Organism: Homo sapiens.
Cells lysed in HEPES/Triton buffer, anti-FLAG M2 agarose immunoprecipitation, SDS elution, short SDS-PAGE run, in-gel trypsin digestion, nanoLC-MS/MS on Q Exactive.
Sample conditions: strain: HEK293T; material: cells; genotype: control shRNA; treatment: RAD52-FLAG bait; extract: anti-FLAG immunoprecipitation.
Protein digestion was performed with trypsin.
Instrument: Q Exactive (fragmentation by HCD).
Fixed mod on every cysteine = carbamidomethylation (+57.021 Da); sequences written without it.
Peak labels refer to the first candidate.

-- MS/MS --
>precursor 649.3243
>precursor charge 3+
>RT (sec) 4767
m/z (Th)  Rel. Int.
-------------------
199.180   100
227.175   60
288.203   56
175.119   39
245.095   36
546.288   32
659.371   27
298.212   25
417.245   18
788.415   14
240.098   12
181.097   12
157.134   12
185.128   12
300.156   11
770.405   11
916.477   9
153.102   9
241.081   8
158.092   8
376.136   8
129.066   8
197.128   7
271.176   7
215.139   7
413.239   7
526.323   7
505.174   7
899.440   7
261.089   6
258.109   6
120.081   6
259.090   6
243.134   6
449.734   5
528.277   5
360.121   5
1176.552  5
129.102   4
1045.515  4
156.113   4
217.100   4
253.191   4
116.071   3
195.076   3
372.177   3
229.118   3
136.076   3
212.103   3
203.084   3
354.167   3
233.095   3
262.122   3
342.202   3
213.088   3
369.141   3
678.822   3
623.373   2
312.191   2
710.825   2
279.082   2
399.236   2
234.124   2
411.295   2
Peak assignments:
| m/z | ion |
|---|---|
| 157.134 | int. LA-CO |
| 158.092 | y1-NH3 |
| 175.119 | y1 |
| 185.128 | int. LA |
| 199.180 | a2 |
| 213.088 | int. DP |
| 215.139 | int. EI-CO |
| 217.100 | int. PM[Oxidation]-CO |
| 227.175 | b2 |
| 229.118 | int. LD |
| 233.095 | int. ME-CO |
| 240.098 | int. EQ-H2O |
| 241.081 | int. EE-H2O |
| 243.134 | int. EI |
| 245.095 | int. PM[Oxidation] |
| 258.109 | int. EQ |
| 259.090 | int. EE |
| 261.089 | int. ME |
| 271.176 | y2-NH3 |
| 279.082 | int. M[Oxidation]M |
| 288.203 | y2 |
| 298.212 | b3 |
| 300.156 | int. ALD |
| 354.167 | int. EIE-H2O |
| 360.121 | int. DPM[Oxidation] |
| 372.177 | int. EIE |
| 376.136 | int. PM[Oxidation]M |
| 399.236 | y3-H2O |
| 411.295 | b4 |
| 413.239 | int. LALD |
| 417.245 | y3 |
| 449.734 | y7-H2O++ |
| 505.174 | int. PM[Oxidation]ME |
| 526.323 | b5 |
| 528.277 | y4-H2O |
| 546.288 | y4 |
| 623.373 | b6 |
| 659.371 | y5 |
| 678.822 | y11-CH4SO++ |
| 710.825 | y11++ |
| 770.405 | b7 |
| 788.415 | y6 |
| 899.440 | y7-NH3 |
| 916.477 | y7 |
| 1045.515 | y8 |
| 1176.552 | y9 |
Rank 1: LLALDPM[Oxidation]MEQEIEEIR
Confidence: fair, 80%
Alternatives: LLALDPMM[Oxidation]EQEIEEIR (speculative, 15%)
Protein's organism: Homo sapiens